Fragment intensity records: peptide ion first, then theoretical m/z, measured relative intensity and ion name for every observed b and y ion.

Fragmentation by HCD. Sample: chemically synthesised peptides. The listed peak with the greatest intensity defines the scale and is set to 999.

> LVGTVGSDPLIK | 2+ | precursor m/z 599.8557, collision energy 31
<peaks>
m/z = 147.113 i = 298 label = y1
m/z = 213.160 i = 438 label = b2
m/z = 260.197 i = 116 label = y2
m/z = 270.181 i = 90 label = b3
m/z = 371.229 i = 120 label = b4
m/z = 470.334 i = 499 label = y4
m/z = 543.314 i = 115 label = y11++
m/z = 672.393 i = 57 label = y6
m/z = 729.414 i = 659 label = y7
m/z = 828.483 i = 358 label = y8
m/z = 929.530 i = 87 label = y9
m/z = 986.552 i = 999 label = y10
</peaks>

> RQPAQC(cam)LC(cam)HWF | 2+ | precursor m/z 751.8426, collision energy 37
<peaks>
m/z = 285.167 i = 215 label = b2
m/z = 291.161 i = 51 label = b5++
m/z = 352.166 i = 57 label = y2
m/z = 371.177 i = 223 label = b6++
m/z = 382.220 i = 45 label = b3
m/z = 427.719 i = 55 label = b7++
m/z = 453.257 i = 79 label = b4
m/z = 489.224 i = 75 label = y3
m/z = 576.263 i = 126 label = b9++
m/z = 581.315 i = 259 label = b5
m/z = 741.346 i = 319 label = b6
m/z = 854.430 i = 515 label = b7
m/z = 1014.461 i = 999 label = b8
m/z = 1151.520 i = 290 label = b9
</peaks>

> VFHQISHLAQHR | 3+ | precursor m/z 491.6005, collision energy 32
<peaks>
m/z = 175.119 i = 308 label = y1
m/z = 220.622 i = 6 label = y3++
m/z = 247.144 i = 76 label = b2
m/z = 256.140 i = 30 label = y4++
m/z = 312.178 i = 130 label = y2
m/z = 312.682 i = 103 label = y5++
m/z = 356.692 i = 9 label = b6++
m/z = 381.212 i = 176 label = y6++
m/z = 384.203 i = 183 label = b3
m/z = 424.728 i = 123 label = y7++
m/z = 425.222 i = 190 label = b7++
m/z = 440.236 i = 293 label = y3
m/z = 481.270 i = 124 label = y8++
m/z = 481.764 i = 87 label = b8++
m/z = 511.274 i = 999 label = y4
m/z = 517.283 i = 11 label = b9++
m/z = 545.299 i = 292 label = y9++
m/z = 581.312 i = 7 label = b10++
m/z = 613.829 i = 653 label = y10++
m/z = 624.358 i = 545 label = y5
m/z = 625.346 i = 205 label = b5
m/z = 687.363 i = 149 label = y11++
m/z = 712.378 i = 96 label = b6
m/z = 761.417 i = 124 label = y6
m/z = 848.449 i = 255 label = y7
m/z = 849.437 i = 142 label = b7
m/z = 961.533 i = 215 label = y8
m/z = 962.521 i = 95 label = b8
m/z = 1089.591 i = 94 label = y9
m/z = 1161.616 i = 10 label = b10
</peaks>

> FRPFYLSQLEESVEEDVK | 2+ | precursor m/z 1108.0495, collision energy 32
<peaks>
m/z = 147.113 i = 486 label = y1
m/z = 246.181 i = 999 label = y2
m/z = 304.177 i = 417 label = b2
m/z = 361.208 i = 313 label = y3
m/z = 490.251 i = 329 label = y4
m/z = 548.298 i = 85 label = b4
m/z = 576.814 i = 96 label = b9++
m/z = 619.293 i = 336 label = y5
m/z = 641.335 i = 90 label = b10++
m/z = 705.856 i = 102 label = b11++
m/z = 711.361 i = 148 label = b5
m/z = 718.362 i = 115 label = y6
m/z = 749.372 i = 145 label = b12++
m/z = 805.394 i = 230 label = y7
m/z = 824.445 i = 258 label = b6
m/z = 863.428 i = 88 label = b14++
m/z = 911.477 i = 113 label = b7
m/z = 927.949 i = 46 label = b15++
m/z = 934.436 i = 163 label = y8
m/z = 956.465 i = 42 label = y16++
m/z = 985.463 i = 183 label = b16++
m/z = 1039.536 i = 212 label = b8
m/z = 1063.479 i = 132 label = y9
m/z = 1152.620 i = 268 label = b9
m/z = 1176.563 i = 100 label = y10
m/z = 1281.663 i = 331 label = b10
m/z = 1304.622 i = 49 label = y11
m/z = 1391.654 i = 116 label = y12
m/z = 1410.705 i = 288 label = b11
m/z = 1497.737 i = 156 label = b12
m/z = 1504.738 i = 60 label = y13
m/z = 1596.806 i = 205 label = b13
m/z = 1725.848 i = 210 label = b14
m/z = 1854.891 i = 135 label = b15
m/z = 1911.922 i = 106 label = y16
m/z = 1969.918 i = 449 label = b16
</peaks>

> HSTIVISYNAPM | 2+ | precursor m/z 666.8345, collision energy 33
<peaks>
m/z = 150.058 i = 41 label = y1
m/z = 225.098 i = 44 label = b2
m/z = 247.111 i = 999 label = y2
m/z = 318.148 i = 49 label = y3
m/z = 326.146 i = 18 label = b3
m/z = 326.195 i = 8 label = b6++
m/z = 369.711 i = 25 label = b7++
m/z = 439.230 i = 74 label = b4
m/z = 538.298 i = 165 label = b5
m/z = 543.783 i = 32 label = b10++
m/z = 651.382 i = 120 label = b6
m/z = 738.414 i = 53 label = b7
m/z = 901.478 i = 29 label = b8
m/z = 1015.521 i = 68 label = b9
m/z = 1086.558 i = 127 label = b10
</peaks>

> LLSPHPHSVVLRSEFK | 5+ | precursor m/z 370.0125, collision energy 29
<peaks>
m/z = 147.113 i = 585 label = y1
m/z = 227.175 i = 62 label = b2
m/z = 294.181 i = 464 label = y2
m/z = 390.224 i = 81 label = y6++
m/z = 433.579 i = 396 label = y11+++
m/z = 439.758 i = 384 label = y7++
m/z = 479.265 i = 266 label = y12+++
m/z = 489.293 i = 79 label = y8++
m/z = 532.809 i = 290 label = y9++
m/z = 601.338 i = 534 label = y10++
m/z = 649.864 i = 999 label = y11++
m/z = 666.357 i = 57 label = y5
m/z = 779.441 i = 221 label = y6
m/z = 878.509 i = 288 label = y7
m/z = 977.578 i = 295 label = y8
m/z = 1064.610 i = 679 label = y9
</peaks>

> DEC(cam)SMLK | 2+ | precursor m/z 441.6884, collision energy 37
<peaks>
m/z = 147.113 i = 999 label = y1
m/z = 245.077 i = 260 label = b2
m/z = 260.197 i = 656 label = y2
m/z = 319.654 i = 22 label = y5++
m/z = 391.237 i = 196 label = y3
m/z = 478.269 i = 300 label = y4
m/z = 638.300 i = 305 label = y5
m/z = 767.343 i = 81 label = y6
</peaks>

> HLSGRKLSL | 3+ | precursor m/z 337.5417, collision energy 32
<peaks>
m/z = 110.071 i = 999 label = immonium H
m/z = 132.102 i = 178 label = y1
m/z = 219.134 i = 74 label = y2
m/z = 251.150 i = 265 label = b2
m/z = 276.156 i = 39 label = b5++
m/z = 338.182 i = 11 label = b3
m/z = 340.204 i = 73 label = b6++
m/z = 380.737 i = 35 label = y7++
m/z = 396.746 i = 26 label = b7++
m/z = 437.279 i = 12 label = y8++
m/z = 440.262 i = 20 label = b8++
m/z = 551.305 i = 15 label = b5
m/z = 673.436 i = 37 label = y6
m/z = 679.400 i = 25 label = b6
m/z = 760.468 i = 175 label = y7
</peaks>

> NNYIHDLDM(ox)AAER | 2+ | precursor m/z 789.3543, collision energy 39
<peaks>
m/z = 175.119 i = 238 label = y1
m/z = 229.093 i = 999 label = b2
m/z = 304.162 i = 38 label = y2
m/z = 375.199 i = 52 label = y3
m/z = 392.156 i = 570 label = b3
m/z = 411.195 i = 5 label = y7++
m/z = 446.236 i = 100 label = y4
m/z = 493.222 i = 6 label = b8++
m/z = 505.241 i = 212 label = b4
m/z = 537.238 i = 77 label = y9++
m/z = 593.271 i = 61 label = y5
m/z = 593.780 i = 4 label = y10++
m/z = 642.299 i = 22 label = b5
m/z = 708.298 i = 22 label = y6
m/z = 821.382 i = 47 label = y7
m/z = 870.410 i = 10 label = b7
m/z = 936.409 i = 60 label = y8
m/z = 985.437 i = 10 label = b8
m/z = 1073.468 i = 58 label = y9
m/z = 1186.552 i = 11 label = y10
</peaks>